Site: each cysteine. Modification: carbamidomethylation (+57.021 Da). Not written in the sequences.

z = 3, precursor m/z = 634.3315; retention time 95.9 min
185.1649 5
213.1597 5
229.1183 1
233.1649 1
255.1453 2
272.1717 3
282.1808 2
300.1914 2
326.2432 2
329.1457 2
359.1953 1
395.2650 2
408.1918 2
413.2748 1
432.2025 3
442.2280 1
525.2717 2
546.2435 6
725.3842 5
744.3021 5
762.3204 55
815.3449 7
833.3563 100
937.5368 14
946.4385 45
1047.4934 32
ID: VLSIVNDLTIAESNCPR
Conf.: near certain, 99%
Mods: only the fixed ones | Molecular formula: C80H137N23O28S | Calculated mass: 1899.9724 Da | Mass error: +0.1 ppm | Backbone bonds with an ion: 10 of 16 | Protein: Collagen alpha-3(VI) chain (COL6A3, P12111) | Precursor neutral mass: 1899.973 Da | Cleavage: one end was not made by the enzyme | Stretches of unproven order: V1-L2, V5-L8, E12-S13, P16-R17
Marked peaks: 185.16 a2; 213.16 b2; 229.12 DL internal; 255.15 y2-NH3; 272.17 y2; 282.18 b3-H2O; 300.19 b3; 329.15 VND internal; 395.27 b4-H2O; 413.27 b4; 432.20 y3; 442.23 IVND internal; 546.24 y4; 744.30 y6-H2O; 762.32 y6; 815.34 y7-H2O; 833.36 y7; 937.54 b9-H2O; 946.44 y8; 1047.49 y9

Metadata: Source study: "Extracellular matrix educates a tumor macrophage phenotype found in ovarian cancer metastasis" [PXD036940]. Organism: Homo sapiens. Enzyme used for proteolysis: trypsin. Spectra from Q Exactive.